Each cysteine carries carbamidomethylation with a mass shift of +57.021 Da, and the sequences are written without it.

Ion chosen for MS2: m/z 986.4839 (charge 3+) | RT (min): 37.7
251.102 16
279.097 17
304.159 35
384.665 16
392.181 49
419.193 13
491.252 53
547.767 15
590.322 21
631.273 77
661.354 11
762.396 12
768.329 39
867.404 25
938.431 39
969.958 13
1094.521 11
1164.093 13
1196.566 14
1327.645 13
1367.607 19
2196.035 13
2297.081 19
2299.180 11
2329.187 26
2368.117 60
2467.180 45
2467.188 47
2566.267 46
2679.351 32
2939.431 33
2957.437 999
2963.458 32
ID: DYIVVATTRPETMLGDTGVAVHPDDER - 99%
Mods: none; Calculated mass: 2956.4237 Da; Share of listed intensity explained: 91%; Order taken from the database: D1-Y2, T8-R9, P10-L14, G15-T17, G18-V19, P23-D24, E26-R27
Interpreted peaks:
251.10 a2
279.10 b2
304.16 y2
384.67 y6(2+)
392.18 b3
419.19 y3
491.25 b4
547.77 y10(2+)
590.32 b5
631.27 y5
661.35 b6
762.40 b7
768.33 y6
867.40 y7
938.43 y8
969.96 y18(2+)
1094.52 y10
1164.09 b22(2+)
1327.65 b25(2+)
1367.61 y13
2196.04 y20
2297.08 y21
2368.12 y22
2467.19 y23
2566.27 y24
2679.35 y25
2957.44 precursor

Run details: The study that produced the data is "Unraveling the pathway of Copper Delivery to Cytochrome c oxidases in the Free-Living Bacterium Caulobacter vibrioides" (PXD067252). The biological source of the sample is Caulobacter vibrioides NA1000. The protease used was trypsin. The instrument in this experiment was timsTOF Pro.